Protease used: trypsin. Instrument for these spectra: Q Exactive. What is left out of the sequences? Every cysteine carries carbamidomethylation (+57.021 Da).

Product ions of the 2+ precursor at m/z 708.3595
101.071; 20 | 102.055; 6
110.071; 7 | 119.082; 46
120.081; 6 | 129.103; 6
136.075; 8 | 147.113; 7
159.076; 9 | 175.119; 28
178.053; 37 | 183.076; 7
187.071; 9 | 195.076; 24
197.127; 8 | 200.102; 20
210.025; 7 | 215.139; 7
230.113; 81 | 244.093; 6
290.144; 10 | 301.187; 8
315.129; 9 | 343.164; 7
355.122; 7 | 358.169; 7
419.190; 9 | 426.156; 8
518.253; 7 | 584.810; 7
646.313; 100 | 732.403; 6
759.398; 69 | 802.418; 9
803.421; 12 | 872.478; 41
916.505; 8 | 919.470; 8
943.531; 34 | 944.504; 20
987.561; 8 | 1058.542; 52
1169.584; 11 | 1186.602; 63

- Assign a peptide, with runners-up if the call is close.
  TQQDALLGAVEDR (confidence 99%)

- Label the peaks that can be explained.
  101.071,immonium Q
102.055,immonium E
159.076,internal DA-CO
175.119,y1
187.071,internal DA
230.113,b2
244.093,internal QD
290.144,y2
315.129,internal QDA
358.169,b3
419.190,y3
518.253,y4
584.810,y11-H2O++
646.313,y6
759.398,y7
872.478,y8
943.531,y9
1058.542,y10
1169.584,y11-NH3
1186.602,y11